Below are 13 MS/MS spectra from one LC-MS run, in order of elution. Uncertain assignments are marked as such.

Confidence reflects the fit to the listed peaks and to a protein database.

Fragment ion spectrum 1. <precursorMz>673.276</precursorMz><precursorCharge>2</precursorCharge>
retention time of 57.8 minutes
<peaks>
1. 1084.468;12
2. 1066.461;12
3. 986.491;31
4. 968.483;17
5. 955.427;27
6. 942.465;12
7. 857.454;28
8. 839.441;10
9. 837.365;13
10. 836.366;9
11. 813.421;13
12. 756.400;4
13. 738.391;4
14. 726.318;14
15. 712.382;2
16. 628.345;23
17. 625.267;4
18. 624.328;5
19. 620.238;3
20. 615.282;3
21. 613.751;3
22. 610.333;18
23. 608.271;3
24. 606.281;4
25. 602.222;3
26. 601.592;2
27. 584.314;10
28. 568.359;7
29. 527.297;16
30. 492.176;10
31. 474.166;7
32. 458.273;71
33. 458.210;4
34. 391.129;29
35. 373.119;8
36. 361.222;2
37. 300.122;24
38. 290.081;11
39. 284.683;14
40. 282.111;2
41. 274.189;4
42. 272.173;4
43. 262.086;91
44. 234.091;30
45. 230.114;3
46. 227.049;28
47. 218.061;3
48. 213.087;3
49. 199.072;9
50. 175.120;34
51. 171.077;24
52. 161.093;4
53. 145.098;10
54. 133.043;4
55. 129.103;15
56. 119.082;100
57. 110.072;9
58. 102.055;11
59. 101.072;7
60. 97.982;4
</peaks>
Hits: {"TC[Carbamidomethyl]ETQTS[Phospho]PSVR": 0.99}
Organism: Caenorhabditis elegans | Residues the ladder does not order: T1-C2
Peak identities:
<peaks>
1. 1084.468;12 [y9+]
2. 1066.461;12 [y9-H2O+]
3. 986.491;31 [y9-H3PO4+]
4. 968.483;17 [n/a]
5. 955.427;27 [y8+]
6. 942.465;12 [n/a]
7. 857.454;28 [y8-H3PO4+]
8. 839.441;10 [n/a]
9. 837.365;13 [n/a]
10. 836.366;9 [y7-H2O+]
11. 813.421;13 [n/a]
12. 756.400;4 [y7-H3PO4+]
13. 738.391;4 [n/a]
14. 726.318;14 [y6+]
15. 712.382;2 [n/a]
16. 628.345;23 [y6-H3PO4+]
17. 625.267;4 [y5+]
18. 624.328;5 [n/a]
19. 620.238;3 [b5+]
20. 615.282;3 [n/a]
21. 613.751;3 [y10-H2O++]
22. 610.333;18 [n/a]
23. 608.271;3 [n/a]
24. 606.281;4 [n/a]
25. 602.222;3 [b5-H2O+]
26. 601.592;2 [n/a]
27. 584.314;10 [n/a]
28. 568.359;7 [n/a]
29. 527.297;16 [y5-H3PO4+]
30. 492.176;10 [b4+]
31. 474.166;7 [b4-H2O+]
32. 458.273;71 [y4+]
33. 458.210;4 [n/a]
34. 391.129;29 [b3+]
35. 373.119;8 [b3-H2O+]
36. 361.222;2 [y3+]
37. 300.122;24 [n/a]
38. 290.081;11 [internal-C[Carbamidomethyl]E]
39. 284.683;14 [n/a]
40. 282.111;2 [n/a]
41. 274.189;4 [y2+]
42. 272.173;4 [n/a]
43. 262.086;91 [b2+]
44. 234.091;30 [a2+]
45. 230.114;3 [internal-TQ]
46. 227.049;28 [n/a]
47. 218.061;3 [n/a]
48. 213.087;3 [n/a]
49. 199.072;9 [n/a]
50. 175.120;34 [y1+]
51. 171.077;24 [n/a]
52. 161.093;4 [n/a]
53. 145.098;10 [n/a]
54. 133.043;4 [imm(C(cam))]
55. 129.103;15 [n/a]
56. 119.082;100 [n/a]
57. 110.072;9 [n/a]
58. 102.055;11 [imm(E)]
59. 101.072;7 [imm(Q)]
60. 97.982;4 [n/a]
</peaks>

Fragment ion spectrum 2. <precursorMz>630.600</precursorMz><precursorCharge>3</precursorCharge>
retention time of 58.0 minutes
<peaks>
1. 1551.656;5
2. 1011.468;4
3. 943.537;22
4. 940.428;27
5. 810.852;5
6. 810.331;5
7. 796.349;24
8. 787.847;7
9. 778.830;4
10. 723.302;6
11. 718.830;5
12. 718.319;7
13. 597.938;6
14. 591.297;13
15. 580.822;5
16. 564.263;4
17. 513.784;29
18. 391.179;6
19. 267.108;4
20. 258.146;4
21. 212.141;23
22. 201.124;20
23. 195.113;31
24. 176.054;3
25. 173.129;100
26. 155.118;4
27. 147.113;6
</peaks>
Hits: {"TVSS[Phospho]GTEHAPDHANMQK": 0.45, "TVS[Phospho]SGTEHAPDHANMQK": 0.40}
Organism: Caenorhabditis elegans
Peak identities, assuming the first:
<peaks>
1. 1551.656;5 [n/a]
2. 1011.468;4 [y9+]
3. 943.537;22 [n/a]
4. 940.428;27 [y8+]
5. 810.852;5 [n/a]
6. 810.331;5 [n/a]
7. 796.349;24 [y15-H3PO4++]
8. 787.847;7 [n/a]
9. 778.830;4 [n/a]
10. 723.302;6 [n/a]
11. 718.830;5 [n/a]
12. 718.319;7 [y13++]
13. 597.938;6 [prec-H3PO4+++]
14. 591.297;13 [y5+]
15. 580.822;5 [n/a]
16. 564.263;4 [n/a]
17. 513.784;29 [n/a]
18. 391.179;6 [b8-H3PO4++]
19. 267.108;4 [internal-EH]
20. 258.146;4 [y2-NH3+]
21. 212.141;23 [n/a]
22. 201.124;20 [b2+]
23. 195.113;31 [n/a]
24. 176.054;3 [n/a]
25. 173.129;100 [a2+]
26. 155.118;4 [n/a]
27. 147.113;6 [y1+]
</peaks>

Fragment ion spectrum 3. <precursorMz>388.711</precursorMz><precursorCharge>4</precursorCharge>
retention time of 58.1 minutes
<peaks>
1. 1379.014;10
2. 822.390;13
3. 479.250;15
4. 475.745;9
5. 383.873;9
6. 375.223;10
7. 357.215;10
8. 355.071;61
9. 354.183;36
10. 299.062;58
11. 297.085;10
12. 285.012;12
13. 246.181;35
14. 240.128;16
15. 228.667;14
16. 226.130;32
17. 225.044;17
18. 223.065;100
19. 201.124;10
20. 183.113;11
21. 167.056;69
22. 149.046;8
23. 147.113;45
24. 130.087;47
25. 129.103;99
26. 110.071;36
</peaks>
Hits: {"RQGHLDDKQVEVK": 0.99}
Organism: Caenorhabditis elegans | Residues the ladder does not order: R1-H4, L5-D6, Q9-V10
Peak identities:
<peaks>
1. 1379.014;10 [n/a]
2. 822.390;13 [b7+]
3. 479.250;15 [b4+]
4. 475.745;9 [b8++]
5. 383.873;9 [n/a]
6. 375.223;10 [y3+]
7. 357.215;10 [y3-H2O+]
8. 355.071;61 [n/a]
9. 354.183;36 [b6++]
10. 299.062;58 [n/a]
11. 297.085;10 [n/a]
12. 285.012;12 [n/a]
13. 246.181;35 [y2+]
14. 240.128;16 [b4++]
15. 228.667;14 [n/a]
16. 226.130;32 [n/a]
17. 225.044;17 [n/a]
18. 223.065;100 [n/a]
19. 201.124;10 [n/a]
20. 183.113;11 [n/a]
21. 167.056;69 [n/a]
22. 149.046;8 [n/a]
23. 147.113;45 [y1+]
24. 130.087;47 [y1-NH3+]
25. 129.103;99 [y1-H2O+]
26. 110.071;36 [imm(H)]
</peaks>

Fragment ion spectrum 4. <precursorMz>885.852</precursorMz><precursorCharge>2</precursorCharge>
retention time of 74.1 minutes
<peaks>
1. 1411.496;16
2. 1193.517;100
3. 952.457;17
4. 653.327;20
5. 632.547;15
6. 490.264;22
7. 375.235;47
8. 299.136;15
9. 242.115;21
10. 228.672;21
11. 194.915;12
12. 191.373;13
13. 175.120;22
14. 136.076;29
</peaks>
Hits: {"GTTGYGS[Phospho]DNNAYDTVR": 0.85}
Organism: Caenorhabditis elegans | Residues the ladder does not order: G1-D8, N9-A11, T14-V15
Peak identities:
<peaks>
1. 1411.496;16 [n/a]
2. 1193.517;100 [y11-H3PO4+]
3. 952.457;17 [y8+]
4. 653.327;20 [y5+]
5. 632.547;15 [n/a]
6. 490.264;22 [y4+]
7. 375.235;47 [y3+]
8. 299.136;15 [b4-H2O+]
9. 242.115;21 [b3-H2O+]
10. 228.672;21 [n/a]
11. 194.915;12 [n/a]
12. 191.373;13 [n/a]
13. 175.120;22 [y1+]
14. 136.076;29 [imm(Y)]
</peaks>

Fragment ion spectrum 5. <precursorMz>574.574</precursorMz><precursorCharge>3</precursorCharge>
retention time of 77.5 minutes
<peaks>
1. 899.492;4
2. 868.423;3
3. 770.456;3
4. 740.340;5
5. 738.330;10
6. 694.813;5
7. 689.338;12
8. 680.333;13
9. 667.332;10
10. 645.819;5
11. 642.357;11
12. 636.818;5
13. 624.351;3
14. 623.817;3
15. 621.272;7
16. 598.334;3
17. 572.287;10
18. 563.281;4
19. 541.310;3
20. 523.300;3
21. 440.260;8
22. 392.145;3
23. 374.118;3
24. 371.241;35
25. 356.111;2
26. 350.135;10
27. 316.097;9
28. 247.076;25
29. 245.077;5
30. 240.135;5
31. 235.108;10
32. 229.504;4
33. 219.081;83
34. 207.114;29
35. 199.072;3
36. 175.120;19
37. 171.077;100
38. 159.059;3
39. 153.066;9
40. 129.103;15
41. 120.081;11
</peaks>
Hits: {"DMSFDEEKTTS[Phospho]PVR": 0.95}
Organism: Caenorhabditis elegans | Residues the ladder does not order: D1-M2, D5-E7, T9-S11, P12-V13
Peak identities:
<peaks>
1. 899.492;4 [y8-H3PO4+]
2. 868.423;3 [y7+]
3. 770.456;3 [y7-H3PO4+]
4. 740.340;5 [y6+]
5. 738.330;10 [y12++]
6. 694.813;5 [y11++]
7. 689.338;12 [y12-H3PO4++]
8. 680.333;13 [n/a]
9. 667.332;10 [n/a]
10. 645.819;5 [y11-H3PO4++]
11. 642.357;11 [y6-H3PO4+]
12. 636.818;5 [n/a]
13. 624.351;3 [n/a]
14. 623.817;3 [n/a]
15. 621.272;7 [y10++]
16. 598.334;3 [n/a]
17. 572.287;10 [y10-H3PO4++]
18. 563.281;4 [n/a]
19. 541.310;3 [y5-H3PO4+]
20. 523.300;3 [n/a]
21. 440.260;8 [y4-H3PO4+]
22. 392.145;3 [internal-FDE]
23. 374.118;3 [internal-DEE]
24. 371.241;35 [y3+]
25. 356.111;2 [internal-DEE-H2O]
26. 350.135;10 [internal-SFD]
27. 316.097;9 [b3-H2O+]
28. 247.076;25 [b2+]
29. 245.077;5 [internal-DE]
30. 240.135;5 [n/a]
31. 235.108;10 [internal-SF]
32. 229.504;4 [n/a]
33. 219.081;83 [a2+]
34. 207.114;29 [internal-SF-CO]
35. 199.072;3 [n/a]
36. 175.120;19 [y1+]
37. 171.077;100 [n/a]
38. 159.059;3 [n/a]
39. 153.066;9 [n/a]
40. 129.103;15 [n/a]
41. 120.081;11 [imm(F)]
</peaks>

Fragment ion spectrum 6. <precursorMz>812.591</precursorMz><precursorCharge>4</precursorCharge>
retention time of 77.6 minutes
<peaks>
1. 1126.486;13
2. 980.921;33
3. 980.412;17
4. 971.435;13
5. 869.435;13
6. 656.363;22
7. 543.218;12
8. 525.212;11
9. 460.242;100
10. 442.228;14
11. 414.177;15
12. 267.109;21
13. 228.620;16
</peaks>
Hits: {"EHFEPEDDHSHVVGSQEYSASGS[Phospho]PVPSEK": 0.75, "EHFEPEDDHSHVVGSQEYSAS[Phospho]GSPVPSEK": 0.10}
Organism: Caenorhabditis elegans
Peak identities, assuming the first:
<peaks>
1. 1126.486;13 [n/a]
2. 980.921;33 [b17++ 13C]
3. 980.412;17 [b17++]
4. 971.435;13 [n/a]
5. 869.435;13 [y9-H3PO4+]
6. 656.363;22 [y6+]
7. 543.218;12 [b4+]
8. 525.212;11 [b4-H2O+]
9. 460.242;100 [y4+]
10. 442.228;14 [y4-H2O+]
11. 414.177;15 [b3+]
12. 267.109;21 [b2+]
13. 228.620;16 [n/a]
</peaks>

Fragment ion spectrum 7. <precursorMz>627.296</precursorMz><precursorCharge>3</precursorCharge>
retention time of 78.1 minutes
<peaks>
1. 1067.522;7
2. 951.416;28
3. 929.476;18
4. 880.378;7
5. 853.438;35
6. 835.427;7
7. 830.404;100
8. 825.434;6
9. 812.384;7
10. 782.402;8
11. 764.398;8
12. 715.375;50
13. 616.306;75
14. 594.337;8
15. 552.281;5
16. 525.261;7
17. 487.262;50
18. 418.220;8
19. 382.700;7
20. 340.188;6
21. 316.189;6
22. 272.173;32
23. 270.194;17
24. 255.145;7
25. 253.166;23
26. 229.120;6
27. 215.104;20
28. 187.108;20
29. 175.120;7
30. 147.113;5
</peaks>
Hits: {"IRPASS[Phospho]MGAVDVESQPR": 0.55, "IRPAS[Phospho]SMGAVDVESQPR": 0.45}
Organism: Caenorhabditis elegans
Peak identities, assuming the first:
<peaks>
1. 1067.522;7 [n/a]
2. 951.416;28 [b9+]
3. 929.476;18 [y8+]
4. 880.378;7 [b8+]
5. 853.438;35 [b9-H3PO4+]
6. 835.427;7 [n/a]
7. 830.404;100 [y7+]
8. 825.434;6 [n/a]
9. 812.384;7 [n/a]
10. 782.402;8 [b8-H3PO4+]
11. 764.398;8 [n/a]
12. 715.375;50 [y6+]
13. 616.306;75 [y5+]
14. 594.337;8 [b6-H3PO4+]
15. 552.281;5 [n/a]
16. 525.261;7 [n/a]
17. 487.262;50 [y4+]
18. 418.220;8 [n/a]
19. 382.700;7 [n/a]
20. 340.188;6 [n/a]
21. 316.189;6 [n/a]
22. 272.173;32 [y2+]
23. 270.194;17 [b2+]
24. 255.145;7 [y2-NH3+]
25. 253.166;23 [b2-NH3+]
26. 229.120;6 [internal-VE]
27. 215.104;20 [internal-VD]
28. 187.108;20 [internal-VD-CO]
29. 175.120;7 [y1+]
30. 147.113;5 [n/a]
</peaks>

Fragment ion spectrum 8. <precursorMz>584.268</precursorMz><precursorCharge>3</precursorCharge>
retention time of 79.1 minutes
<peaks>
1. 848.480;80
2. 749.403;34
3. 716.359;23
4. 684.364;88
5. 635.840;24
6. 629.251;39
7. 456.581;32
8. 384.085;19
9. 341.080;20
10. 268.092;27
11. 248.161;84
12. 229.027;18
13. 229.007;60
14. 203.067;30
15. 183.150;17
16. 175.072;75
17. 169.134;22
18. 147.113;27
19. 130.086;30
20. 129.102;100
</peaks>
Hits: {"DST[Phospho]PDGHIVDSSVITK": 0.85, "DS[Phospho]TPDGHIVDSSVITK": 0.05}
Organism: Caenorhabditis elegans | Residues the ladder does not order: D1-S2, D5-I8, D10-I14
Peak identities, assuming the first:
<peaks>
1. 848.480;80 [y8+]
2. 749.403;34 [y7+]
3. 716.359;23 [n/a]
4. 684.364;88 [y13++]
5. 635.840;24 [y12++]
6. 629.251;39 [n/a]
7. 456.581;32 [y13+++]
8. 384.085;19 [b3+]
9. 341.080;20 [n/a]
10. 268.092;27 [n/a]
11. 248.161;84 [y2+]
12. 229.027;18 [n/a]
13. 229.007;60 [n/a]
14. 203.067;30 [b2+]
15. 183.150;17 [n/a]
16. 175.072;75 [a2+]
17. 169.134;22 [n/a]
18. 147.113;27 [y1+]
19. 130.086;30 [y1-NH3+]
20. 129.102;100 [y1-H2O+]
</peaks>

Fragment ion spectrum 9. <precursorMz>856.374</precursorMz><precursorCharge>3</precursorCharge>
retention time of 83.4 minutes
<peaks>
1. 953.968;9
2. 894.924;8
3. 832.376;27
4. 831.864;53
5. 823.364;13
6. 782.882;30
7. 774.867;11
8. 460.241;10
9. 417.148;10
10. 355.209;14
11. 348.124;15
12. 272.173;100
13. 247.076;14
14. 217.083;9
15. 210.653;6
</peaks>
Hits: {"MDTSEVELPNDNVNEQGNKT[Phospho]PR": 0.60}
Peak identities:
<peaks>
1. 953.968;9 [n/a]
2. 894.924;8 [n/a]
3. 832.376;27 [n/a]
4. 831.864;53 [y14++]
5. 823.364;13 [y14-NH3++]
6. 782.882;30 [y14-H3PO4++]
7. 774.867;11 [n/a]
8. 460.241;10 [n/a]
9. 417.148;10 [b4-H2O+]
10. 355.209;14 [y3-H3PO4+]
11. 348.124;15 [b3+]
12. 272.173;100 [y2+]
13. 247.076;14 [b2+]
14. 217.083;9 [internal-DT]
15. 210.653;6 [n/a]
</peaks>

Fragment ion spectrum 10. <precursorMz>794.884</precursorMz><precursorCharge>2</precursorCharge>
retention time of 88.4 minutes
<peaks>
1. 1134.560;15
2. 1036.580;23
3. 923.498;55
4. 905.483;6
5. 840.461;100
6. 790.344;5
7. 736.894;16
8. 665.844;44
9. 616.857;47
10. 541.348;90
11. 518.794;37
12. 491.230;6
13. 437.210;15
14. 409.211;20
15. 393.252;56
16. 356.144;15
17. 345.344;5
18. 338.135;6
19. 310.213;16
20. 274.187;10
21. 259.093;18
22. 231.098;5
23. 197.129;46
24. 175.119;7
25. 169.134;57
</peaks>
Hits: {"EEPVLT[Phospho]PSDPAVVR": 0.99}
Organism: Caenorhabditis elegans | Residues the ladder does not order: L5-T6, P7-D9, P10-V12
Peak identities:
<peaks>
1. 1134.560;15 [y10+]
2. 1036.580;23 [y10-H3PO4+]
3. 923.498;55 [y9-H3PO4+]
4. 905.483;6 [n/a]
5. 840.461;100 [y8+]
6. 790.344;5 [n/a]
7. 736.894;16 [n/a]
8. 665.844;44 [y12++]
9. 616.857;47 [y12-H3PO4++]
10. 541.348;90 [y5+]
11. 518.794;37 [y10-H3PO4++]
12. 491.230;6 [internal-PVLT[Phospho]]
13. 437.210;15 [n/a]
14. 409.211;20 [n/a]
15. 393.252;56 [n/a]
16. 356.144;15 [b3+]
17. 345.344;5 [n/a]
18. 338.135;6 [b3-H2O+]
19. 310.213;16 [internal-PVL]
20. 274.187;10 [y2+]
21. 259.093;18 [b2+]
22. 231.098;5 [a2+]
23. 197.129;46 [internal-PV]
24. 175.119;7 [y1+]
25. 169.134;57 [internal-PV-CO]
</peaks>

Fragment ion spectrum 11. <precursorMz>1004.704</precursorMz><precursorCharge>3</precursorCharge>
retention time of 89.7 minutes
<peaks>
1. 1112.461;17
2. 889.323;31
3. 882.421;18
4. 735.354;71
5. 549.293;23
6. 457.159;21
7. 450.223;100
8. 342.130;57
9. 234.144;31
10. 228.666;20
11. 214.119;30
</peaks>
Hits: {"VNPDEDGYET[Phospho]PEDEDDDDFGEVSESK": 0.85, "VNPDEDGY[Phospho]ETPEDEDDDDFGEVSESK": 0.05}
Organism: Caenorhabditis elegans | Residues the ladder does not order: V1-N2, P3-D16, G20-E21, S23-E24, S25-K26
Peak identities, assuming the first:
<peaks>
1. 1112.461;17 [y10+]
2. 889.323;31 [n/a]
3. 882.421;18 [y8+]
4. 735.354;71 [y7+]
5. 549.293;23 [y5+]
6. 457.159;21 [internal-PDED]
7. 450.223;100 [y4+]
8. 342.130;57 [internal-PDE]
9. 234.144;31 [y2+]
10. 228.666;20 [n/a]
11. 214.119;30 [b2+]
</peaks>

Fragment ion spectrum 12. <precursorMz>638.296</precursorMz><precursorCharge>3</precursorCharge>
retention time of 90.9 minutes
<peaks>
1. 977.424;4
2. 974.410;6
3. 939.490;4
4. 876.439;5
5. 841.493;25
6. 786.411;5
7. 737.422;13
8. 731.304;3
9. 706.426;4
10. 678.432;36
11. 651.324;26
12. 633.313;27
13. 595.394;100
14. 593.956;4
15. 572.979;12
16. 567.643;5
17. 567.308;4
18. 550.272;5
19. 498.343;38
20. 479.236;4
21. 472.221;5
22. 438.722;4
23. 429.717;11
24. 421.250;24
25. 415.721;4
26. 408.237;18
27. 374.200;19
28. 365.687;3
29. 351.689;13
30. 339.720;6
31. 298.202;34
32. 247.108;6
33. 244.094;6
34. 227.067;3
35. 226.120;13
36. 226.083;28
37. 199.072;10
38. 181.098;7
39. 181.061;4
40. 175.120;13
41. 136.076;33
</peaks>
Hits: {"ENPRAT[Phospho]PQYT[Phospho]PPLIR": 0.99}
Organism: Caenorhabditis elegans | Residues the ladder does not order: E1-N2, P3-Q8, Y9-T10, P12-I14
Peak identities:
<peaks>
1. 977.424;4 [n/a]
2. 974.410;6 [b8+]
3. 939.490;4 [n/a]
4. 876.439;5 [b8-H3PO4+]
5. 841.493;25 [y7-H3PO4+]
6. 786.411;5 [y13-H3PO4++]
7. 737.422;13 [n/a]
8. 731.304;3 [n/a]
9. 706.426;4 [n/a]
10. 678.432;36 [y6-H3PO4+]
11. 651.324;26 [b6-H3PO4+]
12. 633.313;27 [n/a]
13. 595.394;100 [y5+]
14. 593.956;4 [n/a]
15. 572.979;12 [n/a]
16. 567.643;5 [n/a]
17. 567.308;4 [n/a]
18. 550.272;5 [b5-H2O+]
19. 498.343;38 [y4+]
20. 479.236;4 [b4-H2O+]
21. 472.221;5 [n/a]
22. 438.722;4 [b8-H3PO4++]
23. 429.717;11 [n/a]
24. 421.250;24 [y7-H3PO4++]
25. 415.721;4 [n/a]
26. 408.237;18 [n/a]
27. 374.200;19 [n/a]
28. 365.687;3 [n/a]
29. 351.689;13 [n/a]
30. 339.720;6 [y6-H3PO4++]
31. 298.202;34 [y5++]
32. 247.108;6 [n/a]
33. 244.094;6 [b2+]
34. 227.067;3 [b2-NH3+]
35. 226.120;13 [internal-PQ]
36. 226.083;28 [b2-H2O+]
37. 199.072;10 [n/a]
38. 181.098;7 [n/a]
39. 181.061;4 [n/a]
40. 175.120;13 [y1+]
41. 136.076;33 [imm(Y)]
</peaks>

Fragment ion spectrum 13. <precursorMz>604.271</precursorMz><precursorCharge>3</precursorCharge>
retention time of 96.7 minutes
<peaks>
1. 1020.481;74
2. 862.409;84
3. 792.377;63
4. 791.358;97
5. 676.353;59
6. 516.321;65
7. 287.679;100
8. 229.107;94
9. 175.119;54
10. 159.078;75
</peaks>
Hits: {"RPC[Carbamidomethyl]S[Phospho]PISAADC[Carbamidomethyl]LVER": 0.90}
Organism: Caenorhabditis elegans | Residues the ladder does not order: R1-I6, S7-A8, L12-E14
Peak identities:
<peaks>
1. 1020.481;74 [y9+]
2. 862.409;84 [y7+]
3. 792.377;63 [n/a]
4. 791.358;97 [y6+]
5. 676.353;59 [y5+]
6. 516.321;65 [y4+]
7. 287.679;100 [n/a]
8. 229.107;94 [n/a]
9. 175.119;54 [y1+]
10. 159.078;75 [internal-SA]
</peaks>

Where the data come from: Organism of origin: Caenorhabditis elegans. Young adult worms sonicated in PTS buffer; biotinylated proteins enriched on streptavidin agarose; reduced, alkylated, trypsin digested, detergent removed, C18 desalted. Sample details: material: whole animals, neuronal proteins labelled by TurboID; genotype: pan-neuronal pkc-1(A160E) gain of function; pan-neuronal TurboID; time: young adult; extract: streptavidin-enriched proteins, phosphopeptides. Digested with trypsin. The measurements used Q Exactive HF as the mass spectrometer and HCD for fragmentation.